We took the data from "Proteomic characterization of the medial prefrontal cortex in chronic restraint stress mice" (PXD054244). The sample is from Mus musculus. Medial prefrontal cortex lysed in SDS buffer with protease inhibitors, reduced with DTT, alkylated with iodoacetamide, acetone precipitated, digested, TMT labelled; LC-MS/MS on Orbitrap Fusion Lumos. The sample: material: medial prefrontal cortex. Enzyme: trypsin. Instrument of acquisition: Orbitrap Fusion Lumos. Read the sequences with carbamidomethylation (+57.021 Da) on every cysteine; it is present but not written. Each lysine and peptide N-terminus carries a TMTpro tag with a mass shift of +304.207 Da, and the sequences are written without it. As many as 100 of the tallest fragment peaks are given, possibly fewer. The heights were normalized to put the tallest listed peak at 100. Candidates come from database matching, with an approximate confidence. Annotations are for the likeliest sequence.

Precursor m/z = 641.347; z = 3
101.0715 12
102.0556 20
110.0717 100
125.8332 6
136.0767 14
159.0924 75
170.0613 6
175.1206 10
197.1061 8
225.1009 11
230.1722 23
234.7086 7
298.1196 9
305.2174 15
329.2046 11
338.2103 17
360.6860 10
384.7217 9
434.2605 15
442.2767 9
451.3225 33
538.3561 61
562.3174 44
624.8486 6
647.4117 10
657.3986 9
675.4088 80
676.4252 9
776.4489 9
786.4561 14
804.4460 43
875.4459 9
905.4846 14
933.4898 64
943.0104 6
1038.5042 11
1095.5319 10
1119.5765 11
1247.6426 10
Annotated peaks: 110.0717 = immonium H; 675.4088 = b3; 159.0924 = immonium W; 933.4898 = b5; 538.3561 = y2; 562.3174 = b2; 804.4460 = b4; 451.3225 = y1; 102.0556 = immonium E; 338.2103 = y3++; 434.2605 = b1; 305.2174 = tag ion; 786.4561 = y4-NH3; 101.0715 = immonium Q; 329.2046 = y3-H2O++; 1119.5765 = b6; 225.1009 = int HS; 1247.6426 = b7; 647.4117 = a3; 776.4489 = a4; 657.3986 = b3-H2O; 197.1061 = int HS-CO
Proposed sequence: EQLEEWQHSK
Probability correct: 99%
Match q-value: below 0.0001